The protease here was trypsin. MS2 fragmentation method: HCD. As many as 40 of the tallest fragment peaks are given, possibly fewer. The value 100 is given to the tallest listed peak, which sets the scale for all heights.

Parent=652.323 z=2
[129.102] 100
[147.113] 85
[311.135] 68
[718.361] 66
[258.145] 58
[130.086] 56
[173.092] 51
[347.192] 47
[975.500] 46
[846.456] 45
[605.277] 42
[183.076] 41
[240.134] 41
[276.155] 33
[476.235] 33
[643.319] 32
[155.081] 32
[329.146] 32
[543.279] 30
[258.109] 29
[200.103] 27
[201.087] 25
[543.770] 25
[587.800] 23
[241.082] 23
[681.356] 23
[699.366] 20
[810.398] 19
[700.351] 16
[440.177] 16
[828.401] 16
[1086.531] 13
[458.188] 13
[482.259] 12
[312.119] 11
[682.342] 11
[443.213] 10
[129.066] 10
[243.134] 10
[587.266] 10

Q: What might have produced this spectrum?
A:
1. EAQEKLEQ[+0.9840]AEK - near certain

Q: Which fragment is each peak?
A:
129.10: y1-H2O
130.09: y1-NH3
147.11: y1
173.09: a2
183.08: b2-H2O
200.10: internal AQ
201.09: b2
243.13: internal LE
258.11: internal QE
258.15: y2-H2O
276.16: y2
311.14: b3-H2O
312.12: b3-NH3
329.15: b3
347.19: y3
440.18: b4-H2O
443.21: internal LEQ[+0.9840]A
458.19: b4
476.24: y4
543.28: y9-H2O++
543.77: y9-NH3++
587.27: y5-H2O
587.80: y10++
605.28: y5
643.32: prec-H2O++
681.36: b6-H2O
682.34: b6-NH3
699.37: b6
700.35: y6-H2O
718.36: y6
810.40: b7-H2O
846.46: y7
975.50: y8
1086.53: y9-NH3

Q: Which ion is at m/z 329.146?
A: Assignment for m/z 329.146: b3, i.e. the first 3 residues (EAQ), charge 1+.